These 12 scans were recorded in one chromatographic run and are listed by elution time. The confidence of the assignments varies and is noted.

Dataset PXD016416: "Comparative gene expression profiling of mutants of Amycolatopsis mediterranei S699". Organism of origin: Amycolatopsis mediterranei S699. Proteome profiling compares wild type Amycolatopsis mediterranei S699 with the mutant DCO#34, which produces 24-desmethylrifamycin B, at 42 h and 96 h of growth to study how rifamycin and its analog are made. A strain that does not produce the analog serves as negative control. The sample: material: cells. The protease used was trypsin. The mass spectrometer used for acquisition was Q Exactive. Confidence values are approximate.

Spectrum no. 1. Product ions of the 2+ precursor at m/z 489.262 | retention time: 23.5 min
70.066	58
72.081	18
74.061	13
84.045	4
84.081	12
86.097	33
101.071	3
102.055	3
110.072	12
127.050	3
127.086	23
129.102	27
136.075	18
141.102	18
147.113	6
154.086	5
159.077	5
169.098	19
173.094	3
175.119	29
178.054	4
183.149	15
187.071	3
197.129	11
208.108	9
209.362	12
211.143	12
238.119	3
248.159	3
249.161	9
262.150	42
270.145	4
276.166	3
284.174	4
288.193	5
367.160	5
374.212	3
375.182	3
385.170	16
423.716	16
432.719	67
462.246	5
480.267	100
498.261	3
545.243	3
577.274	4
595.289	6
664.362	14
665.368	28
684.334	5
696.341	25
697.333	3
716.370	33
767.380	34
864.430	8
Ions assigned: y1 +R (175.119) | y4 +PAH (480.267) | y5 +D (595.289) | y6 +T (696.341) | y7 +A (767.380) | y8 +P (864.430) | y8^2+ (432.719) | b2 +LP (211.143) | y8-18^2+ (423.716) | a2 (183.149) | int PA-28 (141.102) | int PA (169.098) | int AT (173.094) | int PAT (270.145) | int PATD (385.170) | immonium P (70.066) | immonium T (74.061) | immonium L/I (86.097) | immonium H (110.072)
Likeliest peptide: LPATDPAHR, confident, 99%
Order taken from the database: P6-H8

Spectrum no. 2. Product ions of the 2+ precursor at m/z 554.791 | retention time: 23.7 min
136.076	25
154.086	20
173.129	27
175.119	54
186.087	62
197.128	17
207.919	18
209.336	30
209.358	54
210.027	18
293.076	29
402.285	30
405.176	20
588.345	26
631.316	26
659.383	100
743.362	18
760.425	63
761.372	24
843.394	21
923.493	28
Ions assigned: y1 +R (175.119) | y3 +VK (402.285) | y5 +AD (588.345) | y6 +A (659.383) | y7 +T (760.425) | y8 +Y (923.493) | b2 +AN (186.087) | immonium Y (136.076)
Likeliest peptide: ANYTAADVKR, confident, 99%
Order taken from the database: A1-N2, A6-D7, V8-K9

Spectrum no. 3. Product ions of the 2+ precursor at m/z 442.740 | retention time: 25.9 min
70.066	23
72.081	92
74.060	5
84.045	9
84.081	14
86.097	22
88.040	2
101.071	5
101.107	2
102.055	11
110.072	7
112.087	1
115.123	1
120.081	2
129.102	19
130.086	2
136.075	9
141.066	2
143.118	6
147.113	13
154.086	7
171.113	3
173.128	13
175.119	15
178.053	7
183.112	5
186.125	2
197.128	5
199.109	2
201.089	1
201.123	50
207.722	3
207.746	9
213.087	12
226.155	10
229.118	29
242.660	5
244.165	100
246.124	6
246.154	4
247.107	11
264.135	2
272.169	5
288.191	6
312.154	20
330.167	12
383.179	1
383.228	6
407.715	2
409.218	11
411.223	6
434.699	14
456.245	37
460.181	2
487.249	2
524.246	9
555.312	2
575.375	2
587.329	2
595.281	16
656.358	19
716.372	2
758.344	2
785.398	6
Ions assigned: y1 +K (147.113) | y2 +P (244.165) | y4 +PD (456.245) | y5 +V (555.312) | y6 +T (656.358) | y7 +E (785.398) | b2 +VE (229.118) | b3 +T (330.167) | y1-18 (129.102) | y1-17 (130.086) | y2-18 (226.155) | b3-18 (312.154) | b4-18 (411.223) | a2 (201.123) | int VP (197.128) | int PD (213.087) | immonium P (70.066) | immonium V (72.081) | immonium T (74.060) | immonium E-18 (84.045) | immonium K-17 (84.081) | immonium D (88.040) | immonium K (101.107) | immonium E (102.055)
Likeliest peptide: VETVPDPK, confident, 99%
Order taken from the database: P5-D6
Further peaks fit a co-eluting peptide: QYADYAR (2+), giving y1 (175.119) | y2 (246.154) | y3 (409.218) | y4 (524.246) | y5 (595.281) | y6 (758.344)

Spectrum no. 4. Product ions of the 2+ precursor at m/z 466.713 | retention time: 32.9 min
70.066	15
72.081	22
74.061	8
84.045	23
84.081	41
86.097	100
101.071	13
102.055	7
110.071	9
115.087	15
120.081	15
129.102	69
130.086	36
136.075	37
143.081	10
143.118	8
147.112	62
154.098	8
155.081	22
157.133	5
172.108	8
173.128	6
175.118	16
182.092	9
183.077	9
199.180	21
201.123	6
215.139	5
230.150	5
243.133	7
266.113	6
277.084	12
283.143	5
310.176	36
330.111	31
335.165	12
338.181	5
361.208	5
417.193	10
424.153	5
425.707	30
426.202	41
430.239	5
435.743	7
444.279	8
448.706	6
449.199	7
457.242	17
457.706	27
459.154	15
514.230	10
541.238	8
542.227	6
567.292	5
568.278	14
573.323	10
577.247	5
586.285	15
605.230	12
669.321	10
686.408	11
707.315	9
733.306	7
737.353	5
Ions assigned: y1 +K (147.112) | y2 +Y (310.176) | y3 +F (457.242) | y4 +E (586.285) | y1-18 (129.102) | y1-17 (130.086) | y4-18 (568.278) | y5-64 (669.321) | b2-18 (182.092) | b2-17 (183.077) | b3-64 (283.143) | b3-17 (330.111) | b4-17 (459.154) | b5-18 (605.230) | a1 (101.071) | a2 (172.108) | parent-18^2+ (457.706) | int M(ox)EF (424.153) | immonium E-18 (84.045) | immonium K-17 (84.081) | immonium E (102.055) | immonium F (120.081) | immonium Y (136.075)
Likeliest peptide: QAM(ox)EFYK, confident, 99%
Order taken from the database: Q1-M3

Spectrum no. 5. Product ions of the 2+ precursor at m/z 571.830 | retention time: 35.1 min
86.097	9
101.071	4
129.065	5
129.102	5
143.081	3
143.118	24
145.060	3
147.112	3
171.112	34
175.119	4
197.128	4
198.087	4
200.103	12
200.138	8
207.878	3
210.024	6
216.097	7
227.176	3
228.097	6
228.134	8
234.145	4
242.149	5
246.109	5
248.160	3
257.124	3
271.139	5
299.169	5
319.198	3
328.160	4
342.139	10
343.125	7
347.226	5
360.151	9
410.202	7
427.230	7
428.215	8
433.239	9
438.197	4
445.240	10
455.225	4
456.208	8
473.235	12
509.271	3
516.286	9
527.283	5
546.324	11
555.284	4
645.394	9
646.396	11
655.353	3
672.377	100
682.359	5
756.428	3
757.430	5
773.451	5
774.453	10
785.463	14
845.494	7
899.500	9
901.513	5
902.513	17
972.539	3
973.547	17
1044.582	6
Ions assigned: y1 +K (147.112) | y2 +T (248.160) | y3 +A (319.198) | y4 +N (433.239) | y5 +I (546.324) | y6 +V (645.394) | y7 +Q (773.451) | y9 +GA (901.513) | y10 +A (972.539) | b2 +VA (171.112) | b3 +A (242.149) | b4 +G (299.169) | y1-18 (129.102) | y7-17 (756.428) | a2 (143.118) | int AAG (200.103) | int GAQ (257.124) | int AAGA (271.139) | int AGAQ (328.160) | immonium L/I (86.097) | immonium Q (101.071)
Likeliest peptide: VAAGAQVINATK, confident, 99%
Order taken from the database: V1-A2
Further peaks fit a co-eluting peptide: SGTNIVGGVNAR (2+), giving b2 (145.060) | y1 (175.119) | b3 (246.109) | b4 (360.151) | b5 (473.235) | y5 (516.286) | y7 (672.377) | y8 (785.463) | y9 (899.500)

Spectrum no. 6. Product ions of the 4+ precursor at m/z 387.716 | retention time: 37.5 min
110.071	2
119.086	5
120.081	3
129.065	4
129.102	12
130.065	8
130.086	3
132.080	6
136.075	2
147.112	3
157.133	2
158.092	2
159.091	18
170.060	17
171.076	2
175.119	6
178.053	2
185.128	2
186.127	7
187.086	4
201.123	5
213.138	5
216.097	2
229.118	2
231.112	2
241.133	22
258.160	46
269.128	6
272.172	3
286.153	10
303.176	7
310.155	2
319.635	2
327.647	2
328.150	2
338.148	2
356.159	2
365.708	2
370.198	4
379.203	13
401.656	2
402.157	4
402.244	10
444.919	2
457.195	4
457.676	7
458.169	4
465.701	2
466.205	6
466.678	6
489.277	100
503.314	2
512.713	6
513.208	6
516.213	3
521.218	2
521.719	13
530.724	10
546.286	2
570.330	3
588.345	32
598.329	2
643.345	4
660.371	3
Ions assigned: y1 +K (147.112) | y4 +DKI (503.314) | y12^3+ (444.919) | b2 +TN (216.097) | y1-18 (129.102) | y1-17 (130.086) | immonium Y (136.075)
Likeliest peptide: TNPYKVEGGVDKIK, tentative, 60%

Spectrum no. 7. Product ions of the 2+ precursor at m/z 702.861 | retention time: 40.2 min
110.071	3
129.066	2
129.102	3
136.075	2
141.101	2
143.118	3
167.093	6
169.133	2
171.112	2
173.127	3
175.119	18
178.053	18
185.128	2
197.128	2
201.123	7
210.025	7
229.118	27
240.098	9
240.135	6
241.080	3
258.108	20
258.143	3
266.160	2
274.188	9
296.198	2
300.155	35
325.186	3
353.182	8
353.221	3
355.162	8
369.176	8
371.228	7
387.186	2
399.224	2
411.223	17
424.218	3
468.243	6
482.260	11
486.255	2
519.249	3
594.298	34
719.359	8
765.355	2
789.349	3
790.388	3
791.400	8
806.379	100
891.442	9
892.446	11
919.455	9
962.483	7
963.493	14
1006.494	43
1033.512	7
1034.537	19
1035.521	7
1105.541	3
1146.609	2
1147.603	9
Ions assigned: y1 +R (175.119) | y5 (594.298) | y7 +PD (806.379) | y8 +I (919.455) | y9 +S (1006.494) | b2 +LD (229.118) | b3 +A (300.155) | b4 +V (399.224) | b5 +S (486.255) | y7-17 (789.349) | b5-18 (468.243) | a2 (201.123) | a4 (371.228) | int AV-28 (143.118) | int AV (171.112) | int AVS-18 (240.135) | int AVS (258.143) | immonium Y (136.075)
Likeliest peptide: LDAVSIPDGYAQR, confident, 99%
Order taken from the database: L1-D2, P7-D8, G9-Q12

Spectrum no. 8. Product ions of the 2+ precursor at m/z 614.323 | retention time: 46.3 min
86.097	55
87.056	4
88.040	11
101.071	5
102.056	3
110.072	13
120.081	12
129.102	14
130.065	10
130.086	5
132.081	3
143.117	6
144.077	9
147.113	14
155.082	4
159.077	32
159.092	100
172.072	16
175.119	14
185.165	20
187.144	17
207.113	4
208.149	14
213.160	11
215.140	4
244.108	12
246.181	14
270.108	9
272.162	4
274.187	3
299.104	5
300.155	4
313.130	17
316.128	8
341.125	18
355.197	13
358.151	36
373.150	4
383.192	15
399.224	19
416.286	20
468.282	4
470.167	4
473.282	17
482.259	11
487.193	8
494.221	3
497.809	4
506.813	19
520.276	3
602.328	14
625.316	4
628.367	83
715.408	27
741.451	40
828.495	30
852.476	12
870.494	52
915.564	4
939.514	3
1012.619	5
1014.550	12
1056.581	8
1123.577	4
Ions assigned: y1 +K (147.113) | y2 +V (246.181) | y4 +GI (416.286) | y6 +PD (628.367) | y7 +L (741.451) | y8 +E (870.494) | y9 +W (1056.581) | b2 +NG (172.072) | b3 +W (358.151) | b4 +E (487.193) | y1-18 (129.102) | y1-17 (130.086) | y8-18 (852.476) | y9-17^2+ (520.276) | b3-17 (341.125) | b4-17 (470.167) | a1 (87.056) | a2 (144.077) | int IV-28 (185.165) | int IV (213.160) | int GW (244.108) | int PDG (270.108) | int WE (316.128) | int GWE (373.150) | int LPDG (383.192) | int PDGIV (482.259) | immonium L/I (86.097) | immonium D (88.040) | immonium E (102.056) | immonium W (159.092)
Likeliest peptide: NGWELPDGIVK, confident, 99%
Order taken from the database: N1-G2, P6-D7, G8-I9

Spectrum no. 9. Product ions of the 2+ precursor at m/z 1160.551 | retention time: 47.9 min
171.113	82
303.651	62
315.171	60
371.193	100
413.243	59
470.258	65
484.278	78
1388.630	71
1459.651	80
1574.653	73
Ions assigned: y14 (1388.630) | y15 +A (1459.651) | b2 +VA (171.113) | b5 +VEA (470.258) | int AVEA (371.193)
Likeliest peptide: VAVEALYDAADDDTASGGPDLVR, tentative, 60%

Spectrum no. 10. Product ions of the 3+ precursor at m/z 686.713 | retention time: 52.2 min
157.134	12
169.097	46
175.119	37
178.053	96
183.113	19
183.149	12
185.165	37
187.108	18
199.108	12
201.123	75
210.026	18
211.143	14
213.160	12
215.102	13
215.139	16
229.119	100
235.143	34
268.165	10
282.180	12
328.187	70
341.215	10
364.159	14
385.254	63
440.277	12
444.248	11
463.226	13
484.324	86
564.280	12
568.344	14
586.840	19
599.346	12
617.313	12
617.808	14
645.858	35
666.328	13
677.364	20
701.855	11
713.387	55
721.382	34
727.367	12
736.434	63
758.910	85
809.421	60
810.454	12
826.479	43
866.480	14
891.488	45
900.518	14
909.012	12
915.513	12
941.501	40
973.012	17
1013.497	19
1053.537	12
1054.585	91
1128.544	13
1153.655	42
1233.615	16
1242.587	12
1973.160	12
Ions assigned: y1 +R (175.119) | y3 +PL (385.254) | y4 +V (484.324) | y5 +D (599.346) | y6 +N (713.387) | y7 +I (826.479) | y8 +D (941.501) | y9 +L (1054.585) | y10 +V (1153.655) | y11^2+ +H (645.858) | y13^2+ +PE (758.910) | y14^2+ +T (809.421) | y16^2+ +VL (915.513) | y17^2+ +D (973.012) | b2 +LD (229.119) | b3 +V (328.187) | b13-18^2+ (721.382) | a2 (201.123) | int PL-28 (183.149) | int VL-28 (185.165) | int DV-28 (187.108) | int TP (199.108) | int PL (211.143) | int VL (213.160) | int DV (215.102) | int LT (215.139) | int PEH (364.159) | int PEHV (463.226)
Likeliest peptide: LDVLTPEHVLDINDVPLR, confident, 99%
Order taken from the database: P6-E7, P16-L17

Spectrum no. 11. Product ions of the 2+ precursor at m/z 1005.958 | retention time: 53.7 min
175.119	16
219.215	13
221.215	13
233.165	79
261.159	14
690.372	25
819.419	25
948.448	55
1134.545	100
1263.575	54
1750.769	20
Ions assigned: y1 +R (175.119) | y6 (690.372) | y7 +E (819.419) | y8 +E (948.448) | y9 +W (1134.545) | y10 +E (1263.575) | y14 (1750.769) | b2 +FI (261.159) | a2 (233.165)
Likeliest peptide: FIGEDWEWEEATETLR, fairly confident, 90%
Order taken from the database: F1-I2, G3-W6, A11-L15

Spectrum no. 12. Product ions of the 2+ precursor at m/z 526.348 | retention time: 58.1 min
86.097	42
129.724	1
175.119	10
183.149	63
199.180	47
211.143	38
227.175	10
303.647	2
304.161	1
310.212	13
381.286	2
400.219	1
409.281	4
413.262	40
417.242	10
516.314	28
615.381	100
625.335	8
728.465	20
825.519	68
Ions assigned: y1 +R (175.119) | y2 +E (304.161) | y3 +L (417.242) | y4 +V (516.314) | y5 +V (615.381) | y6 +I (728.465) | y7 +P (825.519) | y7^2+ (413.262) | b2 +LI (227.175) | y3-17 (400.219) | a2 (199.180) | int IP-28 (183.149) | int IP (211.143) | int PIV (310.212) | int PIVV (409.281) | immonium L/I (86.097)
Likeliest peptide: LIPIVVLER, confident, 99%
Order taken from the database: none